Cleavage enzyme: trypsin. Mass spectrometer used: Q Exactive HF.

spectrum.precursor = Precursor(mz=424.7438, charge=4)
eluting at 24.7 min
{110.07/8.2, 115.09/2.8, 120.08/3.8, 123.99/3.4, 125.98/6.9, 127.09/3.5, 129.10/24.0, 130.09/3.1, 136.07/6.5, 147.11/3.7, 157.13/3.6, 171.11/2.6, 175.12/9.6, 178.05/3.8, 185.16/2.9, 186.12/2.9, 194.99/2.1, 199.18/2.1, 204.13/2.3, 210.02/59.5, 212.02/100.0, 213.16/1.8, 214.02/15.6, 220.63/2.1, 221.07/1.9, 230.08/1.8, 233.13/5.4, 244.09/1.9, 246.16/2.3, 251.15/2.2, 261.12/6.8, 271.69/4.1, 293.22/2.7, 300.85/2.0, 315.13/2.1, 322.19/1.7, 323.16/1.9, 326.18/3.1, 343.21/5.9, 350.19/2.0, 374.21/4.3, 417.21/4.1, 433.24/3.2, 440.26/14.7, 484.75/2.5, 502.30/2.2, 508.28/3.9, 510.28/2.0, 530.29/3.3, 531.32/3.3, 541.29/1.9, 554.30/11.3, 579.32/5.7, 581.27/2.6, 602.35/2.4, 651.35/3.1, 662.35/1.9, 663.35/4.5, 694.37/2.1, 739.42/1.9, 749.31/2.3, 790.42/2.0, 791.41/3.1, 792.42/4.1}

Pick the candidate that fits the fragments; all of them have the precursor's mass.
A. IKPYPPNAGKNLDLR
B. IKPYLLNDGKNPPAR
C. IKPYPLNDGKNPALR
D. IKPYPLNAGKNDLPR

It's B: IKPYLLNDGKNPPAR. For the b and y ions, the match counts are 2 for A, 10 for B, 2 for C and 2 for D.

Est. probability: 99%
Assignments: {"y1+": 175.12, "y2+": 246.16, "y3+": 343.21, "y4+": 440.26, "y4++": 220.63, "y5+": 554.30, "y7+": 739.42, "y9++": 484.75, "y10++": 541.29, "b4+": 502.30, "y3-NH3+": 326.18, "imm(Y)": 136.07}